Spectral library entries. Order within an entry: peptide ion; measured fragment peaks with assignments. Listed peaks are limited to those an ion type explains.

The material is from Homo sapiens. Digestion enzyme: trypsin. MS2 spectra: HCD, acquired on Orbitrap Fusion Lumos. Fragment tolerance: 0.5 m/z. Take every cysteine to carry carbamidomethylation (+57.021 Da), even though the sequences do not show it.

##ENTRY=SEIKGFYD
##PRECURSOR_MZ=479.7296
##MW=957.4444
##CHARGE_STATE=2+
#mz	I	label
116.03	64	y1-H2O
120.12	116	imm. F
134.04	470	y1
136.05	999	imm. Y
189.05	760	a2
199.14	160	b2-H2O
217.03	653	b2
297.06	271	y2
330.18	72	b3
444.10	67	y3
470.79	84	precursor-H2O++
629.31	365	y5
630.30	96	y5 M+1
634.40	240	a6
644.33	67	b6-H2O
662.38	468	b6
663.37	126	b6 M+1
742.40	770	y6
743.42	204	y6 M+1
797.41	77	a7
825.42	111	b7
826.36	64	b7 M+1
Probability correct: 0.98